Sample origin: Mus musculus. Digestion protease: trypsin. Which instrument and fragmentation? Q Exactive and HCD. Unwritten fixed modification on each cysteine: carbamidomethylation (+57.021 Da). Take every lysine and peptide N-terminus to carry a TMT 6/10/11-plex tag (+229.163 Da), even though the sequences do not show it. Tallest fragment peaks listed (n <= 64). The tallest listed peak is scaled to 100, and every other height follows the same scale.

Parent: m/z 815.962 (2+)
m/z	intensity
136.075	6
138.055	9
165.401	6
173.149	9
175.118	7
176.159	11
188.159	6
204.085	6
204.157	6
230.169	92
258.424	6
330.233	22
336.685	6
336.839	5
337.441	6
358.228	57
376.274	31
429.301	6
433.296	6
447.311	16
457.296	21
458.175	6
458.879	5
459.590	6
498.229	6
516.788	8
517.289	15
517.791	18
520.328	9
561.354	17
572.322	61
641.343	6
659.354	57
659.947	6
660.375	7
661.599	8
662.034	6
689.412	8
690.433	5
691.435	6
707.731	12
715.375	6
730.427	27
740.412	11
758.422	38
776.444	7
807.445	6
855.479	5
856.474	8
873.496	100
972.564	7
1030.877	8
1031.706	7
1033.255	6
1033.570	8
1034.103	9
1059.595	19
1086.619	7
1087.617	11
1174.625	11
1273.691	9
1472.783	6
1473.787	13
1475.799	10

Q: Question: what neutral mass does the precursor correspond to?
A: 1629.909 Da, from (m/z − 1.00728) × 2.

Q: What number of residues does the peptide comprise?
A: The peptide is 11 residues long.

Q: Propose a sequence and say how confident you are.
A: QVDSVPSQNAK
How sure: 0.99

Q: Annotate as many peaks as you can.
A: 873.496 [y6]; 230.169 [intact tag]; 572.322 [b3]; 659.354 [b4]; 358.228 [b1]; 758.422 [b5]; 376.274 [y1]; 730.427 [a5]; 330.233 [a1]; 457.296 [b2]; 1059.595 [y8]; 561.354 [y3]; 447.311 [y2]; 1174.625 [y9]; 740.412 [b5-H2O]; 1273.691 [y10]; 689.412 [y4]; 856.474 [y6-NH3]; 972.564 [y7]; 776.444 [y5]; 429.301 [a2]; 807.445 [parent-NH3^2]; 498.229 [int. PSQNA]; 641.343 [b4-H2O]; 855.479 [b6]

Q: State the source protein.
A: Coiled-coil domain-containing protein 80 (Ccdc80, Q8R2G6), residues 524 to 534.

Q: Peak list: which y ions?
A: y1, y2, y3, y4, y5, y6, y7, y8, y9 and y10.

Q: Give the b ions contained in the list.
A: b1, b2, b3, b4, b5 and b6.